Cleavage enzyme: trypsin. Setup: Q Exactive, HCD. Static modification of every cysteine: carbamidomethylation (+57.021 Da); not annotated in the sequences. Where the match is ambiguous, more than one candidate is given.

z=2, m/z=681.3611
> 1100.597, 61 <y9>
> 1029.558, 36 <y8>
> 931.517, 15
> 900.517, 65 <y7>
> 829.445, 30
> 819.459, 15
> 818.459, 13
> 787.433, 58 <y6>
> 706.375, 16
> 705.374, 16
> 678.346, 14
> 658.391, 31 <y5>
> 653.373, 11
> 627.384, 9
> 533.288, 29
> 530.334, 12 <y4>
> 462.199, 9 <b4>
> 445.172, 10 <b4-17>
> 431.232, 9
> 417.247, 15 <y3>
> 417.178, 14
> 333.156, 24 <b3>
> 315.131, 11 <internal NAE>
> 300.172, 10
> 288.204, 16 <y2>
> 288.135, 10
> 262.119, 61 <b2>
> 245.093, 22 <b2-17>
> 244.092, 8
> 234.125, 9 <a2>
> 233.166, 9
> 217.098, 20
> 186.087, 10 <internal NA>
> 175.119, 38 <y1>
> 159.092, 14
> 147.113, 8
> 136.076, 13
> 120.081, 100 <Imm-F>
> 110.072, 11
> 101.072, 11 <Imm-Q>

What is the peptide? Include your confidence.
FNAELEQIELR [90%]

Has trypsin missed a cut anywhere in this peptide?
None.

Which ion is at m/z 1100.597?
The peak at m/z 1100.597 is assigned to y9, which represents the last 9 residues (AELEQIELR), charge 1+.

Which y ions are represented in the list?
y1, y2, y3, y4, y5, y6, y7, y8 and y9.

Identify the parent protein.
Translation machinery-associated protein 16 (TMA16, E1BVH6, Gallus gallus), residues 85 to 95.